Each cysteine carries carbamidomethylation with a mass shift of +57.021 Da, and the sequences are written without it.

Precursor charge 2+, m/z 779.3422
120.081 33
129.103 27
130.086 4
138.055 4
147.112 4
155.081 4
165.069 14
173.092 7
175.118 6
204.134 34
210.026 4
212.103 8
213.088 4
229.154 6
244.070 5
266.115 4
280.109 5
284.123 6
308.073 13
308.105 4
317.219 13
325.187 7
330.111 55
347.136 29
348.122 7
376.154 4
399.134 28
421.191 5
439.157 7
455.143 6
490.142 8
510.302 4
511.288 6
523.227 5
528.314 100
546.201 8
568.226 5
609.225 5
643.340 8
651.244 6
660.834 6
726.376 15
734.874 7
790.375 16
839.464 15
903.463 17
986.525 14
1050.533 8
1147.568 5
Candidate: EAM[Oxidation]CFLM[Oxidation]DPNLGK (0.99)
Modified residues: oxidation on M3 and oxidation on M7
Formula: C65H104N16O22S3
Calculated mass: 1556.6673 Da
Error: +1.6 ppm
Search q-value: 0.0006
Fragment assignments: F immonium (120.081); y1-H2O (129.103); y1-NH3 (130.086); y1 (147.112); a2 (173.092); y2 (204.134); internal-PN (212.103); internal-DP (213.088); internal-CF-CO (280.109); b3-CH4SO (284.123); internal-M[Oxidation]C (308.073); internal-CF (308.105); y3 (317.219); internal-PNL (325.187); b3-H2O (330.111); b3 (348.122); internal-LM[Oxidation]D (376.154); internal-CFL (421.191); internal-M[Oxidation]CF (455.143); b4-H2O (490.142); y5-NH3 (511.288); y5 (528.314); internal-M[Oxidation]CFL (568.226); y6 (643.340); y7-CH4SO (726.376); y7 (790.375); y8-CH4SO (839.464); y8 (903.463); y9-CH4SO (986.525); y9 (1050.533)

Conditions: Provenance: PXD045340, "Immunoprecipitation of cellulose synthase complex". The origin of the sample is Arabidopsis thaliana. Sample details: material: seedlings; genotype: expressing LTi6b-GFP; treatment: control bait LTi6b-GFP; time: 10 days old; extract: GFP-Trap immunoprecipitation, on-bead trypsin digest. Digestion enzyme: trypsin. The instrument in this experiment was Q Exactive; ions were fragmented by HCD.